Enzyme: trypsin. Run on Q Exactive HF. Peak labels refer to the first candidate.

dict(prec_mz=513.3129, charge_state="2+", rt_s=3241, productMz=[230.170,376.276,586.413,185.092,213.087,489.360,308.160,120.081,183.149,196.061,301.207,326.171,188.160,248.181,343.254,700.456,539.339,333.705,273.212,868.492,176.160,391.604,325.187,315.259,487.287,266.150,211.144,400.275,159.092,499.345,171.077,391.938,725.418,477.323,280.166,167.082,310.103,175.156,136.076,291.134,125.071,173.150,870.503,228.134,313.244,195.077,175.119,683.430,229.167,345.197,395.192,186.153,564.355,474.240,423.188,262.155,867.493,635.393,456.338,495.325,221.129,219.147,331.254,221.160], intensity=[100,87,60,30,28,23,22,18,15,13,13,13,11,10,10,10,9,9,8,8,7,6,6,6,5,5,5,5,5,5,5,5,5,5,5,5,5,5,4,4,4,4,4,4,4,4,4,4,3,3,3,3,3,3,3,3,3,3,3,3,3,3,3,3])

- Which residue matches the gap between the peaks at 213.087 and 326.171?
  The peaks are 113.084 apart, matching leucine or isoleucine (L/I) with residue mass 113.084.

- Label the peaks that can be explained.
  - y1 +K(+229.16), 376.276
- y2 +I, 489.360
- y3 +P, 586.413
- y4 +N, 700.456
- b2 +DP, 213.087
- b3 +L, 326.171
- y4-NH3, 683.430
- b2-H2O, 195.077
- b3-H2O, 308.160
- b4-NH3, 423.188
- a2, 185.092
- PL-CO internal, 183.149
- PL internal, 211.144
- LN internal, 228.134
- PLN internal, 325.187
- tag ion, 230.170

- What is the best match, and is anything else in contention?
  DPLNPIK(+229.16) - 98%

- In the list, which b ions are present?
  b2 and b3.

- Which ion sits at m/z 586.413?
  m/z: 586.413 | Ion: y3 | Description: the last 3 residues (PIK), charge 1+

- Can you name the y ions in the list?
  y1, y2, y3 and y4.